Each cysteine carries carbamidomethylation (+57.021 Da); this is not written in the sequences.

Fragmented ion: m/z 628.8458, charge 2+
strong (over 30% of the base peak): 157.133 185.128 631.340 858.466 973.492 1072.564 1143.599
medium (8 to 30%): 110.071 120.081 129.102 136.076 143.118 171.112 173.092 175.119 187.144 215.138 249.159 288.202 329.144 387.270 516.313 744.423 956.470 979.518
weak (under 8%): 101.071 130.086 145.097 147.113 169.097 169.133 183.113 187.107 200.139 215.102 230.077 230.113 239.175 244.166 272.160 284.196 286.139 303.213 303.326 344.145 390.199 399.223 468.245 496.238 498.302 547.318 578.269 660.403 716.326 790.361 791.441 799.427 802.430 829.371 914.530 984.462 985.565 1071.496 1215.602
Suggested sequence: IAVDNIDEVIR (confidence 0.99)
PTMs: none; Formula: C54H93N15O19; Intensity explained: 66%; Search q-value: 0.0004; Measured neutral mass: 1255.677 Da
Fragment matches: 143.118 is int AV-CO, 157.133 is a2, 171.112 is int AV, 175.119 is y1, 185.128 is b2, 187.107 is int VD-CO, 215.102 is int VD, 230.077 is int DN, 284.196 is b3, 286.139 is int AVD, 288.202 is y2, 329.144 is int VDN, 344.145 is int DEV, 387.270 is y3, 399.223 is b4, 496.238 is b5-NH3, 498.302 is y4-H2O, 516.313 is y4, 631.340 is y5, 744.423 is y6, 858.466 is y7, 956.470 is y8-NH3, 973.492 is y8, 1072.564 is y9, 1143.599 is y10

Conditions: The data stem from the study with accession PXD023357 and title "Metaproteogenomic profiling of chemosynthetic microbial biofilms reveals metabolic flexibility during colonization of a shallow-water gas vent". Digestion: trypsin.